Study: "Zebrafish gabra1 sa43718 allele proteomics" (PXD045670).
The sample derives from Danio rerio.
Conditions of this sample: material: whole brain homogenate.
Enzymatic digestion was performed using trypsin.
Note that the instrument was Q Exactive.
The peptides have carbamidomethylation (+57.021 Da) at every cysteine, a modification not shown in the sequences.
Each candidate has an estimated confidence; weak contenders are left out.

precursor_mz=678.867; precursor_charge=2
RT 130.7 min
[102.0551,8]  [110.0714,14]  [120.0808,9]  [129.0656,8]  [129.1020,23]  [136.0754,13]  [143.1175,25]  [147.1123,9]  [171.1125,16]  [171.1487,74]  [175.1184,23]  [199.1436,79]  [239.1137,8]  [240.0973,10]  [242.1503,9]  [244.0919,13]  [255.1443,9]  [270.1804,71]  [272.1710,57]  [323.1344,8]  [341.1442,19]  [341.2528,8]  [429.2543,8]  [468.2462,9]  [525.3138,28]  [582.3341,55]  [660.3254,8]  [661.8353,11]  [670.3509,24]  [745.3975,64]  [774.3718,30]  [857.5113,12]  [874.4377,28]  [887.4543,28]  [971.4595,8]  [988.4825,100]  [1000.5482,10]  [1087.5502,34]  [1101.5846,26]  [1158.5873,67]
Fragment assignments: y1 +R = 175.1184 | y2 +P = 272.1710 | y5 +PGV = 525.3138 | y6 +G = 582.3341 | y7 +Y = 745.3975 | y8 +E = 874.4377 | y9 +N = 988.4825 | y10 +V = 1087.5502 | y11 +A = 1158.5873 | b2 +VV = 199.1436 | b3 +A = 270.1804 | y2-NH3 = 255.1443 | y9-NH3 = 971.4595 | a2 = 171.1487 | precursor-NH3^2 = 670.3509 | internal-VA-CO = 143.1175 | internal-VA = 171.1125 | internal-NE = 244.0919 | immonium E = 102.0551 | immonium Y = 136.0754
First choice: VVAVNEYGPGVPR 99%
PTMs: none; Calculated mass: 1355.7197 Da; Backbone bonds with an ion: 9 of 12; Protein match: Titin isoform X1 (ttn.1, A0AC58GHJ4); Residues: 13052-13064; Species: Danio rerio; Precursor neutral mass: 1355.719 Da; Order not fixed by the main ion series: P9-V11
Looks chimeric with: QQTLLNEENLR (2+, m/z 679.36): y5 = 660.3254 | y6 = 774.3718 | y7 = 887.4543 | y9 = 1101.5846